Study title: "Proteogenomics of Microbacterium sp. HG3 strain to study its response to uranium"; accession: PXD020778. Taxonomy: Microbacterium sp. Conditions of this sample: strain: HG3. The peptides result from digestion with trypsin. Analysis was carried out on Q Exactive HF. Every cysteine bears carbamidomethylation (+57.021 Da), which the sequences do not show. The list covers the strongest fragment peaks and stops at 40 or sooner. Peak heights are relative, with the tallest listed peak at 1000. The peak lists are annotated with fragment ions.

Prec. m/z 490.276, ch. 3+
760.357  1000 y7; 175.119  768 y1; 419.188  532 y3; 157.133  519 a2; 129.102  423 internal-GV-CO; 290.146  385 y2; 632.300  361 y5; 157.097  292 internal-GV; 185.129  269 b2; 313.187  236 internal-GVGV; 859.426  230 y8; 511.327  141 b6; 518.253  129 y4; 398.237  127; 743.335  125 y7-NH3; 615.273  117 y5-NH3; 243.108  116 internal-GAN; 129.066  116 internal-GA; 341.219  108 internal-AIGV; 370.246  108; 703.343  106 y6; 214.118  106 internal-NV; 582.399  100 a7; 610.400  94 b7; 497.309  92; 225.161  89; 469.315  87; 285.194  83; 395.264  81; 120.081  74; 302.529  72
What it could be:
1. LAIGVGVVGANVEDR - 0.99
PTMs: none
Theoretical neutral mass: 1467.8045 Da
Share of listed intensity explained: 89%
Cleavages seen: 10 of 14
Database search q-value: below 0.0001
Neutral mass: 1467.806 Da
Residues whose order the peaks leave open: L1-A2, I3-G6